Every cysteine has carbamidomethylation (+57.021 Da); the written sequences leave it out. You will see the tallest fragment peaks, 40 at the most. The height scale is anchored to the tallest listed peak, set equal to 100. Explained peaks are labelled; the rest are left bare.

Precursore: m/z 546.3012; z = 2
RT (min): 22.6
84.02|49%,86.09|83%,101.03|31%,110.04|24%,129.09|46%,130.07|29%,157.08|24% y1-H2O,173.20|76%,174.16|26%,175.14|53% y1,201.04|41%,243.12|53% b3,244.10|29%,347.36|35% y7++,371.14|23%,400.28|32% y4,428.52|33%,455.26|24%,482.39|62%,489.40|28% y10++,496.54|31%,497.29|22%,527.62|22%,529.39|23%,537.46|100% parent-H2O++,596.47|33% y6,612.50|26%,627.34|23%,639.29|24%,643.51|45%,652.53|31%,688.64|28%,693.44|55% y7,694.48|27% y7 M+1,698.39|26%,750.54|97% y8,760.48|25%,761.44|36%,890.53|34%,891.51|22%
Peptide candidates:
  GGQVGPPVPAGR (confidence 99%)
Formula: C47H78N16O14; Theoretical neutral mass: 1090.5883 Da; Precursor mass error: -0.5 ppm; Bond coverage: 7 of 11; Source protein: Regulator of chromosome condensation (RCC1) repeat-containing protein (TGME49_249000, A0A125YSR5); Position in protein: 443-454; Species: Toxoplasma gondii

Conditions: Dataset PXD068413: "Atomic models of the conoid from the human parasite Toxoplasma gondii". Sampled organism(s): Toxoplasma gondii. Proteolysis: trypsin. Instrument = Orbitrap Eclipse. Fragment masses are of low resolution, good to about 0.5 m/z.